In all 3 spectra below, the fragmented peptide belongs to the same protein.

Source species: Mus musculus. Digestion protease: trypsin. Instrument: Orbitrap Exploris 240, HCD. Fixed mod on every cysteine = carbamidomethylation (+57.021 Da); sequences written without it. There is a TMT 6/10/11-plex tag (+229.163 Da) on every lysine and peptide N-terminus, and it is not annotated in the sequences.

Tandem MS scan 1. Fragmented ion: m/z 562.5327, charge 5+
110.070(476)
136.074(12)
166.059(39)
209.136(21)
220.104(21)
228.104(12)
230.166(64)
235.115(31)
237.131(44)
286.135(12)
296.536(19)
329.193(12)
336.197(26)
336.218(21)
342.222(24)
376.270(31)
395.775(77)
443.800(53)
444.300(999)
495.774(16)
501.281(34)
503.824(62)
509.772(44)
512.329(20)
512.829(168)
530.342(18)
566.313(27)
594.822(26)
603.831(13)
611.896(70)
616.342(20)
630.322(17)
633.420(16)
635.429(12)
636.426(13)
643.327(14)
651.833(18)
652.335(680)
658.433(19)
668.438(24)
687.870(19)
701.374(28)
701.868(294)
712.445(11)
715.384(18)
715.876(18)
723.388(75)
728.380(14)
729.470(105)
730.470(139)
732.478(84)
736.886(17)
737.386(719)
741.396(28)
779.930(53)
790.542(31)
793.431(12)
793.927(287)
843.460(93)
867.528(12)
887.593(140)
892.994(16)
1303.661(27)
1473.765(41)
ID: GVDRTPYLGDVAIVVHPGKK [0.99]
Labelled peaks: [(444.300, "y4^2"), (737.386, "b12^2"), (652.335, "b10^2"), (110.070, "Imm-H"), (701.868, "b11^2"), (793.927, "b13^2"), (512.829, "y5^2"), (887.593, "y4"), (843.460, "b14^2"), (395.775, "y3^2"), (611.896, "y7^2"), (230.166, "whole tag"), (509.772, "b7^2"), (237.131, "internal-VH"), (1473.765, "b12"), (501.281, "b3"), (790.542, "y3"), (376.270, "y1"), (235.115, "internal-HP"), (741.396, "b5-17"), (1303.661, "b10"), (566.313, "b8^2"), (594.822, "b9^2"), (336.197, "internal-VVH"), (342.222, "y5^3"), (668.438, "y8^2"), (209.136, "internal-VH-28"), (512.329, "internal-PGK"), (296.536, "y4^3"), (892.994, "b15^2"), (728.380, "b12-18^2"), (643.327, "b10-18^2"), (136.074, "Imm-Y"), (329.193, "b4^2"), (286.135, "internal-LGD")]

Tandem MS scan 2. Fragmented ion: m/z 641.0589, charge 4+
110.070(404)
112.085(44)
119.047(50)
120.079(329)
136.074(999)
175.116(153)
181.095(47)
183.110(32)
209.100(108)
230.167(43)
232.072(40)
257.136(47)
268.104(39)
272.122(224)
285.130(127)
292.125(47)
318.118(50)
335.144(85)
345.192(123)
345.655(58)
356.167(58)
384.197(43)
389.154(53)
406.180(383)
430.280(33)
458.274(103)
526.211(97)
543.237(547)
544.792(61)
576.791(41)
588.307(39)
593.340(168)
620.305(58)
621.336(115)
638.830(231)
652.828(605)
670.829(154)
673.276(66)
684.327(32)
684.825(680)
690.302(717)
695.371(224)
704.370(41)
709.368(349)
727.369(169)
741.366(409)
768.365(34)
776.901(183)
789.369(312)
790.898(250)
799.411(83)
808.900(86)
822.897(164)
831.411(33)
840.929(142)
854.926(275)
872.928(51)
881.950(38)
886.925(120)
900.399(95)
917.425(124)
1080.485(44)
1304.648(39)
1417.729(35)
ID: DLYM[+15.9949]LRDSELYQVFHACR [0.99]
Labelled peaks: [(136.074, "Imm-Y"), (690.302, "y5"), (684.825, "b9^2"), (543.237, "y4"), (741.366, "b10^2"), (110.070, "Imm-H"), (406.180, "y3"), (120.079, "Imm-F"), (789.369, "y6"), (272.122, "y4^2"), (593.340, "a3"), (822.897, "b11^2"), (175.116, "y1"), (285.130, "internal-FH"), (917.425, "y7"), (345.192, "b1"), (886.925, "b12^2"), (621.336, "b3"), (209.100, "internal-HA"), (458.274, "b2"), (526.211, "y4-17"), (900.399, "y7-17"), (335.144, "y2"), (673.276, "y5-17"), (620.305, "b8^2"), (345.655, "y5^2"), (356.167, "internal-FHA"), (389.154, "y3-17"), (318.118, "y2-17"), (292.125, "internal-YQ"), (257.136, "internal-FH-28"), (112.085, "Imm-R-17"), (1080.485, "y8"), (384.197, "internal-VFH"), (230.167, "whole tag"), (576.791, "b7^2"), (704.370, "b4-64"), (232.072, "internal-AC"), (1304.648, "b9-64"), (1417.729, "b10-64"), (768.365, "b4"), (430.280, "a2")]

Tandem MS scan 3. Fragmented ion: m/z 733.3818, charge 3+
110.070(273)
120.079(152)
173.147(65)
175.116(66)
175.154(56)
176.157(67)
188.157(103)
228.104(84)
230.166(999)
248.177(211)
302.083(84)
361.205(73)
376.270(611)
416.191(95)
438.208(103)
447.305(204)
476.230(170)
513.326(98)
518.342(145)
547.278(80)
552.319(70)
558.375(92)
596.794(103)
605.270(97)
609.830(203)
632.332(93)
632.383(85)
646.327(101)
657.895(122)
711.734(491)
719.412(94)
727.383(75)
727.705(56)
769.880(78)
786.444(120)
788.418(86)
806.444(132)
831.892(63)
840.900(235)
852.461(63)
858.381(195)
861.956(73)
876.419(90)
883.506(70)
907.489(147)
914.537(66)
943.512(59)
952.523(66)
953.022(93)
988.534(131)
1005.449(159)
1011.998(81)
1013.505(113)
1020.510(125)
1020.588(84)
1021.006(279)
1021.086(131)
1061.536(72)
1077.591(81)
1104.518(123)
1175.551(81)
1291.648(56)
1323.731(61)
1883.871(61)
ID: MDENRFVAVTSSNAAK [0.99]
Labelled peaks: [(230.166, "whole tag"), (376.270, "y1"), (840.900, "b13^2"), (447.305, "y2"), (858.381, "b5-17"), (476.230, "b2"), (1005.449, "b6-17"), (120.079, "Imm-F"), (907.489, "y7"), (518.342, "y3"), (806.444, "y6"), (1104.518, "b7-17"), (596.794, "b8^2"), (438.208, "b5^2"), (646.327, "b9^2"), (605.270, "b3"), (719.412, "y5"), (876.419, "b14^2"), (632.383, "y4"), (1175.551, "b8-17"), (1077.591, "y9"), (727.383, "precursor-18^3"), (361.205, "b1"), (861.956, "y14^2"), (831.892, "b13-18^2"), (1323.731, "y11"), (727.705, "precursor-17^3"), (1291.648, "b9")]

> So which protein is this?
Dihydropyrimidinase-related protein 5 (Dpysl5, Q9EQF6).

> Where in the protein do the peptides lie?
DLYMLRDSELYQVFHACR (165-182), MDENRFVAVTSSNAAK (368-383), GVDRTPYLGDVAIVVHPGKK (486-505).

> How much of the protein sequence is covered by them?
Residues covered: 54; residues in the protein: 564; coverage: 10%.